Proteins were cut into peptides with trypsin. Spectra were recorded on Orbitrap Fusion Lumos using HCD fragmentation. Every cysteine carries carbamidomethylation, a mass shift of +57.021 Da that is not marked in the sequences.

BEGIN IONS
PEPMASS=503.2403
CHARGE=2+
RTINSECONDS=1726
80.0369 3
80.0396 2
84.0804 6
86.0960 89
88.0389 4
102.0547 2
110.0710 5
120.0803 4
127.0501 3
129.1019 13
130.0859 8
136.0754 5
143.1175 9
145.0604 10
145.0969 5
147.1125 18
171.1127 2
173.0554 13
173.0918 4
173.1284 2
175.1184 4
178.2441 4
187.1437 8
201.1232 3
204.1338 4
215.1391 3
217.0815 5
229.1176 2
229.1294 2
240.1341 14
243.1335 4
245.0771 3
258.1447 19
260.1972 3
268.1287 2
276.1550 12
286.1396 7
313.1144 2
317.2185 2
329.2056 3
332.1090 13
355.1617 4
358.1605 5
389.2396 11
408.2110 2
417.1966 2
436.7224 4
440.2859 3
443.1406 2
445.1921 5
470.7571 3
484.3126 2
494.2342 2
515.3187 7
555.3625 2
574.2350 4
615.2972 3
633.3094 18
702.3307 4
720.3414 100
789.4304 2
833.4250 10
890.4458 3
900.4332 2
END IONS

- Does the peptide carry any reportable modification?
  No, none to report.

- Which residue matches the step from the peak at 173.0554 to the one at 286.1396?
  For a gap of 113.0842, the match is leucine or isoleucine (L/I), with residue mass 113.0841.

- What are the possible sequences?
  DGLSEDLEK [0.99]

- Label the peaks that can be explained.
  84.0804  imm. K-NH3
86.0960  imm. L/I
88.0389  a1
102.0547  imm. E
129.1019  y1-H2O
130.0859  y1-NH3
143.1175  int(GL-CO)
145.0604  a2
147.1125  y1
171.1127  int(GL)
173.0554  b2
173.1284  int(LS-CO)
201.1232  int(LS)
215.1391  int(LE-CO)
217.0815  int(SE)
229.1176  int(DL)
243.1335  int(LE)
245.0771  int(ED)
258.1447  a3
268.1287  b3-H2O
276.1550  y2
286.1396  b3
332.1090  int(SED)
355.1617  b4-H2O
358.1605  int(EDL)
389.2396  y3
408.2110  y7-H2O++
436.7224  y8-H2O++
445.1921  int(LSED)
494.2342  prec-H2O++
615.2972  y5-H2O
633.3094  y5
702.3307  y6-H2O
720.3414  y6
833.4250  y7
890.4458  y8

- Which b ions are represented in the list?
  b2 and b3.